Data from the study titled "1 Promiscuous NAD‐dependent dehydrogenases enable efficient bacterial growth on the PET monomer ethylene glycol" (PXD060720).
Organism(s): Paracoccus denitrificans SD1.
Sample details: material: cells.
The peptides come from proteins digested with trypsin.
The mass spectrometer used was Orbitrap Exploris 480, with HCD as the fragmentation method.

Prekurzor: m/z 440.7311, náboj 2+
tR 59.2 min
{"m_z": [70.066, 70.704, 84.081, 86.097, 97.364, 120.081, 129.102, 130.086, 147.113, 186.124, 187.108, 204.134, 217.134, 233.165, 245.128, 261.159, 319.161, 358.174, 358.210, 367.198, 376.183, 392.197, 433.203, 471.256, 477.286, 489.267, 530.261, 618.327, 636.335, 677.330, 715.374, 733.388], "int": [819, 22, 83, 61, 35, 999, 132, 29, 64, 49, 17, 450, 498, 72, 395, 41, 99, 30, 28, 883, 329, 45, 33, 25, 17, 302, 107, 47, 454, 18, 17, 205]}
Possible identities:
#1 FPFIGN[Deamidated]GK: confident
Mods: deamidation on N6; Elemental formula: C43H61N9O11; Error: -1.6 ppm; Bond coverage: 7 of 7; Source protein: Dihydrolipoyl dehydrogenase (Pden_0611, A1AZM9); Protein positions: 376-383; Organism: Paracoccus denitrificans; Precursor neutral mass: 879.448 Da
Peak annotations:
120.081	imm. F
367.198	y7^2
70.066	imm. P
217.134	a2
636.335	y6
204.134	y2
245.128	b2
376.183	y4
489.267	y5
733.388	y7
129.102	y1-18
530.261	PFIGN[Deamidated] internal
319.161	y3
84.081	imm. K-17
233.165	FI-28 internal
147.113	y1
86.097	imm. L/I
186.124	y2-18
392.197	b3
261.159	FI internal
358.174	y4-18
130.086	y1-17
358.210	PFI internal
677.330	b6
187.108	y2-17